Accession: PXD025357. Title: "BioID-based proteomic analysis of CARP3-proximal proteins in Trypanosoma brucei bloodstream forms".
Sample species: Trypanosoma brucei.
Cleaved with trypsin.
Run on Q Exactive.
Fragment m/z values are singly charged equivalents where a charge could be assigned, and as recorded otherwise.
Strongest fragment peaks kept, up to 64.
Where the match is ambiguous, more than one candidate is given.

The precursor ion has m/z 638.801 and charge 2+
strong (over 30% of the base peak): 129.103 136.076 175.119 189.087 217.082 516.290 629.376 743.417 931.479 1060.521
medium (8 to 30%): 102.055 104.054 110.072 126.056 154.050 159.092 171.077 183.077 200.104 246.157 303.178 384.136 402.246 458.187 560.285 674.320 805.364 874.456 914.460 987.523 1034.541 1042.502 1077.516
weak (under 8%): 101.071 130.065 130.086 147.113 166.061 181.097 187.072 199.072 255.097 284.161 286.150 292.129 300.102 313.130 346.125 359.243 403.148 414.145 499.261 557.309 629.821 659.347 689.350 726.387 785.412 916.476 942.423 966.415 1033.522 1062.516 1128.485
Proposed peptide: SEEGMNINVQR [high, 99%]
Mods: none | Molecular formula: C50H85N17O20S | Theoretical neutral mass: 1275.5877 Da | Bonds covered: 9 of 10 | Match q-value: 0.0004 | Measured neutral mass: 1275.587 Da | Order not fixed by the main ion series: S1-E2
Fragment matches: 175.119 -> y1, 303.178 -> y2, 402.246 -> y3, 516.290 -> y4, 629.376 -> y5, 743.417 -> y6, 874.456 -> y7, 931.479 -> y8, 1060.521 -> y9, 217.082 -> b2, 346.125 -> b3, 403.148 -> b4, 286.150 -> y2-NH3, 499.261 -> y4-NH3, 726.387 -> y6-NH3, 914.460 -> y8-NH3, 1042.502 -> y9-H2O, 199.072 -> b2-H2O, 189.087 -> a2, 187.072 -> internal-EG, 101.071 -> Imm-Q, 102.055 -> Imm-E, 104.054 -> Imm-M